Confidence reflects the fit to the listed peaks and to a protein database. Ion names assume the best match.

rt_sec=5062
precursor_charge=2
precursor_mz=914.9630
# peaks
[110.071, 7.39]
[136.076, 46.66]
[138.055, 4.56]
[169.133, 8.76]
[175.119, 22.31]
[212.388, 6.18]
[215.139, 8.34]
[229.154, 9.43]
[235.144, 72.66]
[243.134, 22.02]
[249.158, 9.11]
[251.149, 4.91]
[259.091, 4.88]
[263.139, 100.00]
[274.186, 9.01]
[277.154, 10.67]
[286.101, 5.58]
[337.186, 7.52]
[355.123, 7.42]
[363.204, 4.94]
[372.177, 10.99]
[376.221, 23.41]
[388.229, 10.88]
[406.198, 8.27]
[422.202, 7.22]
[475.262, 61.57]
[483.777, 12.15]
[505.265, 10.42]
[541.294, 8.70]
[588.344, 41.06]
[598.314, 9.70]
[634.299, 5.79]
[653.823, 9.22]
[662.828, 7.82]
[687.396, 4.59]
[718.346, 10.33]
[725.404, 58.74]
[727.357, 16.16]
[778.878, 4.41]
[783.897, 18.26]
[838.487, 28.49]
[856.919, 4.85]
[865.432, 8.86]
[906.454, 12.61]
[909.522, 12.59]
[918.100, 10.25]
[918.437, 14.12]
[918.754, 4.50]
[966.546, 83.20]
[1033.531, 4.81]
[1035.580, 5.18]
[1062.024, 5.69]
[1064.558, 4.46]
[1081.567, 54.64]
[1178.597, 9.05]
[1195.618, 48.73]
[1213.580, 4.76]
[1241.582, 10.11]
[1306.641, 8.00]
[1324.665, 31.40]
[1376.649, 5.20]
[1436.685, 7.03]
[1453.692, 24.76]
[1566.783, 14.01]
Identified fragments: 175.119 y1 | 274.186 y2 | 388.229 y3 | 475.262 y4 | 588.344 y5 | 725.404 y6 | 838.487 y7 | 909.522 y8 | 966.546 y9 | 483.777 y9(2+) | 1081.567 y10 | 541.294 y10(2+) | 1195.618 y11 | 598.314 y11(2+) | 1324.665 y12 | 662.828 y12(2+) | 1453.692 y13 | 727.357 y13(2+) | 1566.783 y14 | 783.897 y14(2+) | 865.432 y15(2+) | 263.139 b2 | 376.221 b3 | 505.265 b4 | 634.299 b5 | 1241.582 b11 | 1064.558 y10-NH3 | 1178.597 y11-NH3 | 1306.641 y12-H2O | 653.823 y12-H2O(2+) | 1436.685 y13-NH3 | 718.346 y13-H2O(2+) | 856.919 y15-NH3(2+) | 235.144 a2 | 1213.580 a11 | 906.454 parent-NH3(2+) | 215.139 internal LE-CO | 243.134 internal LE | 249.158 internal YL-CO | 251.149 internal LH | 259.091 internal EE | 277.154 internal YL | 372.177 internal LEE | 406.198 internal YLE | 110.071 H immonium | 136.076 Y immonium
Interpretation: VYLEENDGALHISNVR
Match confidence: 99%
Modified residues: none | Chemical formula: C79H125N23O27 | Calculated monoisotopic mass: 1827.9115 Da | Precursor error: -0.0 ppm | Intensity explained: 89% | Cleavages seen: 15 of 15 | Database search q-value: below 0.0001

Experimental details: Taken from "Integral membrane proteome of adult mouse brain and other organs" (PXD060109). The biological source of the sample is Mus musculus. Recorded for this sample: genotype: wild type; material: spleen; extract: integral membrane fraction (carbonate-extracted); time: adult. Proteolysis was carried out with trypsin.